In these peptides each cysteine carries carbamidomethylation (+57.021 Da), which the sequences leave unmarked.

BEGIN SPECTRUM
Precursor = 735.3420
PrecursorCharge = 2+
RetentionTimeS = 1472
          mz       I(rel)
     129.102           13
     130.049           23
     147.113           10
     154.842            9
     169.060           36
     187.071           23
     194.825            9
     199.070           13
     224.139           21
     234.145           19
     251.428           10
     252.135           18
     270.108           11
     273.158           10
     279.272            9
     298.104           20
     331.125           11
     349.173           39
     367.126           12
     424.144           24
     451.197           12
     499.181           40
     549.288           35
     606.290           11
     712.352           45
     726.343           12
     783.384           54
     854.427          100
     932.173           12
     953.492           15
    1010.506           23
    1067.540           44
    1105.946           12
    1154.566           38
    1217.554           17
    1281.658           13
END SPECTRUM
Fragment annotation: y1 = 147.113 | y2 = 234.145 | y3 = 349.173 | y5 = 549.288 | y6 = 712.352 | y7 = 783.384 | y8 = 854.427 | y9 = 953.492 | y10 = 1010.506 | y11 = 1067.540 | y12 = 1154.566 | b2 = 187.071 | y1-H2O = 129.102 | b2-H2O = 169.060 | b3-H2O = 298.104 | b6-H2O = 499.181 | parent-H2O²⁺ = 726.343 | internal-GESG = 331.125
Matches:
1) EGESGGVAAYSIDSK (0.99)
Modified residues: none
Elemental formula: C61H96N16O26
Calculated mass: 1468.6682 Da
Precursor error: +0.9 ppm
Matched intensity: 70%
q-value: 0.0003
Observed mass: 1468.669 Da
Order not fixed by the main ion series: E1-G2, S11-I12

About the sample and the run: Digestion of the proteins employed trypsin. The fragmentation method was HCD, and the measurements were made on Q Exactive HF.